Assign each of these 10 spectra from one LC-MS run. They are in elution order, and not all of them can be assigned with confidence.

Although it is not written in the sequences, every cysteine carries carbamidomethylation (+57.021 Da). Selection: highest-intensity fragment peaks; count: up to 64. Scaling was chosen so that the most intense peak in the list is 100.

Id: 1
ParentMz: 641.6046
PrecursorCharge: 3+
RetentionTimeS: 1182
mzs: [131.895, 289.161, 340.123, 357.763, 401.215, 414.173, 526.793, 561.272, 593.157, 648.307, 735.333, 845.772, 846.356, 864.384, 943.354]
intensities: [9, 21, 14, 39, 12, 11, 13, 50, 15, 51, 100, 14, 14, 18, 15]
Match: NNQGQQQNM[+15.9949]ESSGSQGGR (very likely, 90%)
Mods: oxidation on M9 | Calculated monoisotopic mass: 1921.7933 Da | Termini: one end was not made by the enzyme
Ions assigned:
- y3, 289.161
- b3-NH3, 340.123
- b4, 414.173
- y6, 561.272
- y7, 648.307
- y8, 735.333
- y9-H2O, 846.356
- y9, 864.384

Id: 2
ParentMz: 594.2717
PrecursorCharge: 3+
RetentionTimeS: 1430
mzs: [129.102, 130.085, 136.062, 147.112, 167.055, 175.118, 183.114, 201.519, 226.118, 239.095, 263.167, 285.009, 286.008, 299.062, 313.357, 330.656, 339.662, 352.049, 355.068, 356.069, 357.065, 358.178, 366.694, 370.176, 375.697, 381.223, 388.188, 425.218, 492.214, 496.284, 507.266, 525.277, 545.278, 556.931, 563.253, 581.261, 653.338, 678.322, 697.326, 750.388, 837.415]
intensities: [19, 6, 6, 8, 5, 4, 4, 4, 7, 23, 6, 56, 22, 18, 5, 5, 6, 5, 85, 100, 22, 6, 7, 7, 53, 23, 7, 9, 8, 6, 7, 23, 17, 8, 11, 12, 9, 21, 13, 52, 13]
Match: SSLHSS[+79.9663]PPASPQGSPHK (likely, 70%); or SSLHS[+79.9663]SPPASPQGSPHK (long shot, 20%)
Same sequence; the site is what is uncertain.
Ions assigned (top candidate):
- y1-H2O, 129.102
- y1-NH3, 130.085
- y1, 147.112
- y4-NH3(2+), 226.118
- b7-H3PO4(2+), 339.662
- y7-H2O(2+), 366.694
- y7(2+), 375.697
- y3, 381.223
- b8-H3PO4(2+), 388.188
- b4, 425.218
- y5-H2O, 507.266
- y5, 525.277
- b6-H3PO4, 581.261
- y6, 653.338
- b7-H3PO4, 678.322
- y7, 750.388
- y8, 837.415

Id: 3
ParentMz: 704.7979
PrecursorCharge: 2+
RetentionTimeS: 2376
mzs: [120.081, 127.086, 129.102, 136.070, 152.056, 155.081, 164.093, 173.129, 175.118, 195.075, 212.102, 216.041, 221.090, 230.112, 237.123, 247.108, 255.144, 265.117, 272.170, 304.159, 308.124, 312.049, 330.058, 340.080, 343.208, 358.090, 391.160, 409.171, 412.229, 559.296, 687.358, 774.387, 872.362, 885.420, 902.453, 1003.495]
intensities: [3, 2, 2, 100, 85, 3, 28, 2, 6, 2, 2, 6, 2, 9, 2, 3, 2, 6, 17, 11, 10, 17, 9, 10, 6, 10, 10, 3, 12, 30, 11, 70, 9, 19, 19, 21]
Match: SGYTQSQFS[+79.9663]APR (near certain, 99%)
Mods: phosphorylation on S9 | Calculated monoisotopic mass: 1407.5820 Da | Termini: one end was not made by the enzyme
Ions assigned:
- imm F, 120.081
- y1, 175.118
- TQ-H2O internal, 212.102
- GY internal, 221.090
- TQ internal, 230.112
- YT-CO internal, 237.123
- YT-H2O internal, 247.108
- y2-NH3, 255.144
- YT internal, 265.117
- y2, 272.170
- b3, 308.124
- y3, 343.208
- b4-H2O, 391.160
- b4, 409.171
- y4-H3PO4, 412.229
- y5-H3PO4, 559.296
- y6-H3PO4, 687.358
- y7-H3PO4, 774.387
- y7, 872.362
- y8-H3PO4, 902.453
- y9-H3PO4, 1003.495

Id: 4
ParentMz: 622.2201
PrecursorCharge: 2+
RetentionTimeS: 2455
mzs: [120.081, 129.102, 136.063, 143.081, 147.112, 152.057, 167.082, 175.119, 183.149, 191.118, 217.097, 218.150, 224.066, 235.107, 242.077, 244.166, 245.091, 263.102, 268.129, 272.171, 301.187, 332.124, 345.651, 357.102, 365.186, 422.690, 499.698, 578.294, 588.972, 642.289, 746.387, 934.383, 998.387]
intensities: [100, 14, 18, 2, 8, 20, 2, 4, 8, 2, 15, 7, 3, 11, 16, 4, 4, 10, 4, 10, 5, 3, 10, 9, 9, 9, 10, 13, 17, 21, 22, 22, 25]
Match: FDS[+79.9663]GDYNM[+15.9949]AK (near certain, 99%)
Mods: phosphorylation on S3 and oxidation on M8 | Calculated monoisotopic mass: 1242.4264 Da | Termini: one end was not made by the enzyme
Ions assigned:
- imm F, 120.081
- y1-H2O, 129.102
- y1, 147.112
- y2, 218.150
- a2, 235.107
- b2-H2O, 245.091
- b2, 263.102
- y3-CH4SO, 301.187
- b3-H3PO4, 332.124
- y3, 365.186
- y9-H3PO4(2+), 499.698
- y5-CH4SO, 578.294
- y5, 642.289
- y9-H3PO4, 998.387

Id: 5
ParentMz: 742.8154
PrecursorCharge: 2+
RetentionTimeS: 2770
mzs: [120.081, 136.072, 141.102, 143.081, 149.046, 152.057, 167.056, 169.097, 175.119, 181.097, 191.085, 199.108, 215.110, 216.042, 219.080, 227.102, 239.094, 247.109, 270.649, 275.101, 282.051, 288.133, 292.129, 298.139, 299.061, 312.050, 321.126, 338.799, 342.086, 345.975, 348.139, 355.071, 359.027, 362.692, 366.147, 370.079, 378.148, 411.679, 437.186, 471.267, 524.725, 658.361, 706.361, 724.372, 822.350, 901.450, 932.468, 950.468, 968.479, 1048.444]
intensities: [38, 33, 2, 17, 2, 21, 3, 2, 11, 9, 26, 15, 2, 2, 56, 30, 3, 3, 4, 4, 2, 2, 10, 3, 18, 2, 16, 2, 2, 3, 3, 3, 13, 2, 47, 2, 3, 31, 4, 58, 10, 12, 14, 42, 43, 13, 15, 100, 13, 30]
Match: SMFAPEPSS[+79.9663]PGAAR (likely, 75%); or SMFAPEPS[+79.9663]SPGAAR (long shot, 5%); or other (long shot, 20%)
Same sequence; the site is what is uncertain.
Ions assigned (top candidate):
- imm F, 120.081
- AP-CO internal, 141.102
- AA internal, 143.081
- AP internal, 169.097
- y1, 175.119
- a2, 191.085
- PE-CO internal, 199.108
- b2, 219.080
- PE internal, 227.102
- APE internal, 298.139
- b3-H2O, 348.139
- y8-H3PO4(2+), 362.692
- b3, 366.147
- y8(2+), 411.679
- b4, 437.186
- y5, 471.267
- y10(2+), 524.725
- y8-H3PO4, 724.372
- y8, 822.350
- y10-H3PO4, 950.468
- y10, 1048.444

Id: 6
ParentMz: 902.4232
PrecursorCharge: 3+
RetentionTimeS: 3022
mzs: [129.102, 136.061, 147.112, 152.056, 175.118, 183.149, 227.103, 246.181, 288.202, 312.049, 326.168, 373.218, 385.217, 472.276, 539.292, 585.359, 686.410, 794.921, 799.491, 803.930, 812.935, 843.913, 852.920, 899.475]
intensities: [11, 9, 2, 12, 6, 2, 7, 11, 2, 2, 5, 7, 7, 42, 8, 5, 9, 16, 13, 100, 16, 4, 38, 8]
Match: KALSSLHGDDQDS[+79.9663]EDEVLTIPEVK (long shot, 35%); or KALSS[+79.9663]LHGDDQDSEDEVLTIPEVK (long shot, 30%); or KALS[+79.9663]SLHGDDQDSEDEVLTIPEVK (long shot, 25%)
Same sequence; the site is what is uncertain.
Ions assigned (top candidate):
- y1-H2O, 129.102
- y1, 147.112
- y2, 246.181
- PEV internal, 326.168
- y4, 472.276
- y5, 585.359
- y6, 686.410
- y7, 799.491

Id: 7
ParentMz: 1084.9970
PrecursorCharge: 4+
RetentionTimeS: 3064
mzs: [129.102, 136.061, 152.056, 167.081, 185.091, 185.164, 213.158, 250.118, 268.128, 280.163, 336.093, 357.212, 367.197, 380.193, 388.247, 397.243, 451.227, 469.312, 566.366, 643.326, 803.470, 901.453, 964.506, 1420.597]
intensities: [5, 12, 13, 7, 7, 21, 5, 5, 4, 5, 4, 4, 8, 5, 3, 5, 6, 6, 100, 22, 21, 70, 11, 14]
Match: VLPSISLS[+79.9663]PGPQPPKS[+79.9663]PGPHSEEEDEAEPSTVPGT[+79.9663]PPPKK (long shot, 25%); or VLPSIS[+79.9663]LS[+79.9663]PGPQPPKSPGPHSEEEDEAEPSTVPGT[+79.9663]PPPKK (long shot, 5%); or VLPSIS[+79.9663]LSPGPQPPKS[+79.9663]PGPHSEEEDEAEPSTVPGT[+79.9663]PPPKK (long shot, 5%); or VLPSISLS[+79.9663]PGPQPPKSPGPHS[+79.9663]EEEDEAEPSTVPGT[+79.9663]PPPKK (long shot, 5%); or other (toss-up, 60%)
Same sequence; the site is what is uncertain.
Ions assigned (top candidate):
- y1-H2O, 129.102
- PS-H2O internal, 167.081
- PS internal, 185.091
- a2, 185.164
- b2, 213.158
- PGT[+79.9663] internal, 336.093
- PGPQ internal, 380.193
- b4, 397.243
- y8(2+), 451.227
- y4, 469.312
- y5, 566.366
- y12(2+), 643.326
- y8-H3PO4, 803.470
- y8, 901.453

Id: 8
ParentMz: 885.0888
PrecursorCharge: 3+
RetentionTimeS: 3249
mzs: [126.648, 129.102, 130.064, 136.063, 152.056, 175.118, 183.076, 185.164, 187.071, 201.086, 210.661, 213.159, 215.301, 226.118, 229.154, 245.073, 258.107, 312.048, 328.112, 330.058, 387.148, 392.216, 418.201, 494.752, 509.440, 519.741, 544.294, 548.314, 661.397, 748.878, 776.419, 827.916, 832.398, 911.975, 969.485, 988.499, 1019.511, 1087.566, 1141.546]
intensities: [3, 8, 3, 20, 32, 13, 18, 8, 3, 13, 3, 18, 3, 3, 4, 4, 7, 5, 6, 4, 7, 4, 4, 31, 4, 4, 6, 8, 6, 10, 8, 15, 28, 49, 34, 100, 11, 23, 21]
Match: VLAGQWTGS[+79.9663]TENLEVPDDISTGKR (toss-up, 45%); or VLAGQWTGST[+79.9663]ENLEVPDDISTGKR (long shot, 25%); or VLAGQWT[+79.9663]GSTENLEVPDDISTGKR (long shot, 20%)
Same sequence; the site is what is uncertain.
Ions assigned (top candidate):
- y1, 175.118
- a2, 185.164
- b2, 213.159
- PDD internal, 328.112
- y9(2+), 494.752
- y10(2+), 544.294
- y5, 548.314
- y6, 661.397
- y7, 776.419
- y9, 988.499
- y10, 1087.566

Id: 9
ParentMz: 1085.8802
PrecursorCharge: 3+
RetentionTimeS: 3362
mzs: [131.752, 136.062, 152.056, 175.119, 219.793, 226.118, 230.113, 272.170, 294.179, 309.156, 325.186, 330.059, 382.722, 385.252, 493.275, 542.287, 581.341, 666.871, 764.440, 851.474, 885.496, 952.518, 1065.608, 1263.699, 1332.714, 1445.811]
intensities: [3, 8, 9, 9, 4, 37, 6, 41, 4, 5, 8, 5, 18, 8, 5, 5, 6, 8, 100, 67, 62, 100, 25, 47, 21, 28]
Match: LAQTQSSGPQTSTTPQVLS[+79.9663]PTITSPPNALPR (very likely, 90%)
Mods: phosphorylation on S19 | Calculated monoisotopic mass: 3254.6184 Da | Termini: one end was not made by the enzyme
Ions assigned:
- y1, 175.119
- PQ internal, 226.118
- QT internal, 230.113
- y2, 272.170
- PPN internal, 309.156
- PQV internal, 325.186
- y7(2+), 382.722
- y3, 385.252
- PPNAL internal, 493.275
- b5, 542.287
- y13-H3PO4(2+), 666.871
- y7, 764.440
- y8, 851.474
- y17-H3PO4(2+), 885.496
- y9, 952.518
- y10, 1065.608
- y12, 1263.699
- y13-H3PO4, 1332.714
- y14-H3PO4, 1445.811

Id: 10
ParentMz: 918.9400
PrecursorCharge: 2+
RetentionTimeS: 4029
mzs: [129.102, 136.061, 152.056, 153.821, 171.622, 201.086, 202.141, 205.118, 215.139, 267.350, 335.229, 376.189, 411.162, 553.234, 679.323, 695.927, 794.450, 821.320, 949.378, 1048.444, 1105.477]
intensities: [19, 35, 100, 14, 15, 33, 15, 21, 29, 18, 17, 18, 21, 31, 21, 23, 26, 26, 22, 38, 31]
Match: HTSTS[+79.9663]NIQVGLAELTSV (long shot, 35%); or HTS[+79.9663]TSNIQVGLAELTSV (long shot, 25%); or HTST[+79.9663]SNIQVGLAELTSV (long shot, 15%); or HT[+79.9663]STSNIQVGLAELTSV (long shot, 15%)
Same sequence; the site is what is uncertain.
Ions assigned (top candidate):
- y2, 205.118
- b10(2+), 553.234
- b7, 821.320
- b8, 949.378
- b9, 1048.444
- b10, 1105.477

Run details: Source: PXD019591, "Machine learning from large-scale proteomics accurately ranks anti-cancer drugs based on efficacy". The analysed material came from Homo sapiens. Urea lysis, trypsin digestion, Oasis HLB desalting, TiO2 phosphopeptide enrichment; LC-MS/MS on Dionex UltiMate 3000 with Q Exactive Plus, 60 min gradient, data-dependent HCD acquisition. Recorded for this sample: material: cancer cell line. Enzyme: trypsin. Acquisition was done on Q Exactive Plus.